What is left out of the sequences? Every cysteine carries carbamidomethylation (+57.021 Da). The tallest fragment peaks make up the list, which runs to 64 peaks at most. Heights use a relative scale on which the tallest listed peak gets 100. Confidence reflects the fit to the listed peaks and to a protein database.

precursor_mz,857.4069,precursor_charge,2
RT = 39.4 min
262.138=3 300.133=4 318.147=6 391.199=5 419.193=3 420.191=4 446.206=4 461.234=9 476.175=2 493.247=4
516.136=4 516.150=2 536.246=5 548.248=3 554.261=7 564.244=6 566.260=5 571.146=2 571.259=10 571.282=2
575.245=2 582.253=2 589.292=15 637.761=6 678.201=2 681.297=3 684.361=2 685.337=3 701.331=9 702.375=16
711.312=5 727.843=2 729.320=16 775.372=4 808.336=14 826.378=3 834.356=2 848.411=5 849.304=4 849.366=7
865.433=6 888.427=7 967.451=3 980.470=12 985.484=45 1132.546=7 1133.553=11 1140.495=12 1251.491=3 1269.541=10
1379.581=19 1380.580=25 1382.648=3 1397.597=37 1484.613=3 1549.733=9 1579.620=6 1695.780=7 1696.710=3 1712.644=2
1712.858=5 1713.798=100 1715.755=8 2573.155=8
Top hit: YPASYFPPSSHAYAR
ID confidence: probable, 90%
PTMs: none | Formula: C81H108N20O22 | Theoretical neutral mass: 1712.7947 Da | Mass error: +2.6 ppm | Intensity explained: 40% | Source protein: Extracellular matrix protein 1-like (LOC113061992, A0A6P6LV18)
Peak labels: 888.427 -> y8 | 985.484 -> y9 | 493.247 -> y9^2 | 1132.546 -> y10 | 1382.648 -> y12 | 419.193 -> b4 | 582.253 -> b5 | 729.320 -> b6 | 826.378 -> b7 | 564.244 -> b5-H2O | 711.312 -> b6-H2O | 391.199 -> a4 | 554.261 -> a5 | 701.331 -> a6 | 848.411 -> precursor-H2O^2 | 1713.798 -> precursor

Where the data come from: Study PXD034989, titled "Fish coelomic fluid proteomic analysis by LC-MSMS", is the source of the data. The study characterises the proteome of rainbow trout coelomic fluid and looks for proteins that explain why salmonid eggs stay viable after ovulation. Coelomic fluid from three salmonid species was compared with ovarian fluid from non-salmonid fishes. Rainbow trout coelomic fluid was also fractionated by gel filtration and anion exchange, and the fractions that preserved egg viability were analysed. Protein digestion was performed with trypsin. Recorded on timsTOF Pro.